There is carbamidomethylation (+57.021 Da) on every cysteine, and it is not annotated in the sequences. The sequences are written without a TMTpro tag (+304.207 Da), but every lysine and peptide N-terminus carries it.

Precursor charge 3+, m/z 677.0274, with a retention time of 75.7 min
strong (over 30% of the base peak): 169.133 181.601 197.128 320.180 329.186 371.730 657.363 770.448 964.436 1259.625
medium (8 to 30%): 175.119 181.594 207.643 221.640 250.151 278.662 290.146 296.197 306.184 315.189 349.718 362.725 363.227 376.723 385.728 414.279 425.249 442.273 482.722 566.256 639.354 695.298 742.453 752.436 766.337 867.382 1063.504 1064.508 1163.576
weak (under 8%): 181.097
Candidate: HGGTIPVVPTAEFQ[Deamidated]DR, probability 98%
Modified residues: deamidation on Q14 | Molecular formula: C84[13C]7H142N22[15N]2O28 | Monoisotopic mass: 2028.0601 Da | Mass error: +0.1 ppm | Backbone bonds with an ion: 13 of 15 | Protein: Glutamate dehydrogenase 1, mitochondrial (Glud1, P26443) | Residues: 481-496 | Stretches of unproven order: P6-V7, F13-Q14
Annotated peaks:
175.119 y1
290.146 y2
566.256 y4
695.298 y5
766.337 y6
867.382 y7
964.436 y8
482.722 y8^2
1063.504 y9
1259.625 y11
442.273 b1
221.640 b1^2
250.151 b2^2
278.662 b3^2
657.363 b4
329.186 b4^2
770.448 b5
385.728 b5^2
639.354 b4-H2O
320.180 b4-H2O^2
752.436 b5-H2O
376.723 b5-H2O^2
425.249 b6-H2O^2
414.279 a1
742.453 a5
169.133 int(PV-CO)
197.128 int(PV)
296.197 int(PVV)
1064.508 y9 isotope

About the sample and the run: Material from Mus musculus was analysed. Recorded for this sample: material: liver; mixed channels: liver from 8 mouse strains (129S1/SvImJ, A/J, C57BL/6J, CAST/EiJ, NOD/ShiLtJ, NZO/HlLtJ, PWK/PhJ, WSB/EiJ). The digesting enzyme was trypsin. Recorded with HCD fragmentation (instrument: Orbitrap Eclipse).